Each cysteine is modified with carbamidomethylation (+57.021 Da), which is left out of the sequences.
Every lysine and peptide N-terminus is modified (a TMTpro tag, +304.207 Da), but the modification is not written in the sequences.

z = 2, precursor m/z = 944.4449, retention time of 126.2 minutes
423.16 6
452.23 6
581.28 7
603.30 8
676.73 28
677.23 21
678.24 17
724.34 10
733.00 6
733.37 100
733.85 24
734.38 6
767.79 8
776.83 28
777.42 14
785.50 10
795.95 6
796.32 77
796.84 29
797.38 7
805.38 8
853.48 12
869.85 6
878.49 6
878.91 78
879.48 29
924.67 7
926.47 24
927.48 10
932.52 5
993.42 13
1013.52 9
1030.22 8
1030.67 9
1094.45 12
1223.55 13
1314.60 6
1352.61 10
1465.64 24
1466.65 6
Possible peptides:
  M[Oxidation]EPEDATEEISGFL (confidence 0.90)
Modified residues: oxidation on M1; Formula: C75[13C]7H127N15[15N]2O31S; Intensity explained: 14%; Measured neutral mass: 1886.875 Da; Stretches of unproven order: P3-A6, S11-L14
Labelled peaks:
423.16 6 y4
452.23 6 b1
581.28 7 b2
603.30 8 n/a
676.73 28 n/a
677.23 21 n/a
678.24 17 n/a
724.34 10 n/a
733.00 6 n/a
733.37 100 n/a
733.85 24 n/a
734.38 6 n/a
767.79 8 n/a
776.83 28 n/a
777.42 14 n/a
785.50 10 n/a
795.95 6 n/a
796.32 77 n/a
796.84 29 n/a
797.38 7 n/a
805.38 8 n/a
853.48 12 n/a
869.85 6 n/a
878.49 6 n/a
878.91 78 n/a
879.48 29 n/a
924.67 7 n/a
926.47 24 n/a
927.48 10 n/a
932.52 5 n/a
993.42 13 b6
1013.52 9 n/a
1030.22 8 n/a
1030.67 9 n/a
1094.45 12 b7
1223.55 13 b8
1314.60 6 n/a
1352.61 10 b9
1465.64 24 b10
1466.65 6 b10 isotope

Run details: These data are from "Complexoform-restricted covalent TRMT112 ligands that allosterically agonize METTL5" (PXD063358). The sample is from Homo sapiens. Conditions of this sample: strain: Ramos; material: cells; extract: streptavidin enrichment of probe-labelled proteins (protein-directed ABPP); method: TMT multiplex, MS3, Orbitrap; multiplexed conditions: DMSO or competitors FWG-1A, FWG-1B, FWG-2A, FWG-2B (50 µM, 3 h) followed by alkyne probes FWG-3A, FWG-3B, FWG-4A, FWG-4B (10 µM, 1 h); fraction: 03. Protease for the digest: trypsin. Fragmentation technique: CID. Low-resolution MS/MS; allow 0.5 m/z on fragment masses.